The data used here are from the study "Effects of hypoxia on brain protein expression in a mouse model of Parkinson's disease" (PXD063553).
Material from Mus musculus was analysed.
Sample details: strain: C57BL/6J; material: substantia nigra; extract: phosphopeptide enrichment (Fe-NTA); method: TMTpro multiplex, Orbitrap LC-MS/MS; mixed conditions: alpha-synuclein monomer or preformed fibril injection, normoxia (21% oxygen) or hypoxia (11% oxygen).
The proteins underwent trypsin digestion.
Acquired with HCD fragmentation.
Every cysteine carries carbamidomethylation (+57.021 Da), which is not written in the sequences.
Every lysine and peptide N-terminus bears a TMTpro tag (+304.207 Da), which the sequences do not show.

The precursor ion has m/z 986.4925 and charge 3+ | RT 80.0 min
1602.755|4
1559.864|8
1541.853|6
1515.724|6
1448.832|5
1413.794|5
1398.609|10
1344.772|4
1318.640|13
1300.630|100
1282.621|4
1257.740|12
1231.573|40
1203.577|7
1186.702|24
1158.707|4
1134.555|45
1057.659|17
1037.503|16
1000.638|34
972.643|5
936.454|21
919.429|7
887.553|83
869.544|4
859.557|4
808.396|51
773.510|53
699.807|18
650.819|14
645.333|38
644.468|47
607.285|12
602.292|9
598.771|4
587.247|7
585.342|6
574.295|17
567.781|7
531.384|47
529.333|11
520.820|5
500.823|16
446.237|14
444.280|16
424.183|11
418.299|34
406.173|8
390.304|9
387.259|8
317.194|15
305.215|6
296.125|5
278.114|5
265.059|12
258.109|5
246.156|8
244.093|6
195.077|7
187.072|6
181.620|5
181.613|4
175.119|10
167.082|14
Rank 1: ILLENLGEASSQPS(+79.97)PTQYAQEAAR
Reliability: high
Chemical formula: C118[13C]7H203N32[15N]2O46P
Theoretical neutral mass: 2956.4504 Da
Precursor error: +1.8 ppm
Matched intensity: 80%
Bonds covered: 21 of 23
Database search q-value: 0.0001
From protein: Intermembrane lipid transfer protein VPS13C (Vps13c, Q8BX70)
Position in protein: 1878-1901
Precursor neutral mass: 2956.456 Da
Order taken from the database: S11-Q12, P13-S14
Peaks accounted for:
1602.755|4 "y15-H3PO4"
1559.864|8 "b12"
1541.853|6 "b12-H2O"
1515.724|6 "y14-H3PO4"
1448.832|5 "?"
1413.794|5 "b11-H2O"
1398.609|10 "y12"
1344.772|4 "b10"
1318.640|13 "?"
1300.630|100 "y12-H3PO4"
1282.621|4 "?"
1257.740|12 "b9"
1231.573|40 "?"
1203.577|7 "y11-H3PO4"
1186.702|24 "b8"
1158.707|4 "a8"
1134.555|45 "y10"
1057.659|17 "b7"
1037.503|16 "y9"
1000.638|34 "b6"
972.643|5 "a6"
936.454|21 "y8"
919.429|7 "y8-NH3"
887.553|83 "b5"
869.544|4 "b5-H2O"
859.557|4 "a5"
808.396|51 "y7"
773.510|53 "b4"
699.807|18 "y12(2+)"
650.819|14 "y12-H3PO4(2+)"
645.333|38 "y6"
644.468|47 "b3"
607.285|12 "?"
602.292|9 "y11-H3PO4(2+)"
598.771|4 "?"
587.247|7 "?"
585.342|6 "?"
574.295|17 "y5"
567.781|7 "y10(2+)"
531.384|47 "b2"
529.333|11 "?"
520.820|5 "?"
500.823|16 "?"
446.237|14 "y4"
444.280|16 "?"
424.183|11 "?"
418.299|34 "b1"
406.173|8 "?"
390.304|9 "a1"
387.259|8 "?"
317.194|15 "y3"
305.215|6 "intact tag"
296.125|5 "?"
278.114|5 "?"
265.059|12 "int PS(+79.97)"
258.109|5 "int QE"
246.156|8 "y2"
244.093|6 "int EN"
195.077|7 "?"
187.072|6 "int GE"
181.620|5 "?"
181.613|4 "?"
175.119|10 "y1"
167.082|14 "?"